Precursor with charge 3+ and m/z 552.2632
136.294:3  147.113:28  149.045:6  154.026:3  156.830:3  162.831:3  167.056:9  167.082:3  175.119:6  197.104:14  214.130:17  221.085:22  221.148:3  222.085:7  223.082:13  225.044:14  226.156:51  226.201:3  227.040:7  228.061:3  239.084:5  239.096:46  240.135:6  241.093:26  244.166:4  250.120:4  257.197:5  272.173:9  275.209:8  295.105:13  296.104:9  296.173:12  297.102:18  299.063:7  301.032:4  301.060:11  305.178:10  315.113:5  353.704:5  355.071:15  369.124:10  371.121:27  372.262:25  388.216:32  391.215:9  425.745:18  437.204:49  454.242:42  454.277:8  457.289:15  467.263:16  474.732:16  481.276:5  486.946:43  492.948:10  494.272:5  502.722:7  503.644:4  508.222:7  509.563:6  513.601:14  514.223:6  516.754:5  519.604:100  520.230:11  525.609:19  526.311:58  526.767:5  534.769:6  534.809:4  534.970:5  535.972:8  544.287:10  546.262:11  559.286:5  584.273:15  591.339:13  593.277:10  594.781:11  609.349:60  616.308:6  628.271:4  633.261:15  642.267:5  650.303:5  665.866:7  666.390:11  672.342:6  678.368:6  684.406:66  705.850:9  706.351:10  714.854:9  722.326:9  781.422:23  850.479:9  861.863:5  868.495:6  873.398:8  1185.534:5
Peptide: GRPSKT(ph)PS(ph)PSQPKK
Match probability: 0.95
Modifications: phosphorylation on T6 and phosphorylation on S8
Formula: C64H113N21O26P2
Calculated mass: 1653.7641 Da
Mass error: +2.2 ppm
Explained intensity: 45%
Cleavages seen: 7 of 13
Precursor neutral mass: 1653.768 Da
Residues the ladder does not order: G1-R2, P3-K5, P7-S8, P9-Q11
Fragment assignments:
519.604: prec-H3PO4+++
684.406: y6
609.349: b6-H3PO4
526.311: b5
226.156: PK internal
437.204: b8-H3PO4++
147.113: y1
372.262: y3
425.745: y8-H3PO4++
214.130: b2
474.732: y8++
633.261: b11-H2O++
197.104: b2-NH3
546.262: prec-H2O+++
666.390: y6-H2O
593.277: b11-H3PO4++
706.351: b13-H3PO4++ M+1
305.178: b6-H3PO4++
705.850: b13-H3PO4++
850.479: y8-H3PO4
873.398: b8-H3PO4
275.209: y2
672.342: y12-H3PO4++
642.267: b11++
257.197: y2-H2O
353.704: b7-H3PO4++

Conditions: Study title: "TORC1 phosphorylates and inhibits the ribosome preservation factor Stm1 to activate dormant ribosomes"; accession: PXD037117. Species in the dataset: Saccharomyces cerevisiae and Homo sapiens. Conditions of this sample: extract: phosphopeptides (Fe(III)-IMAC enrichment). The experiment used Orbitrap Fusion Lumos as its mass spectrometer.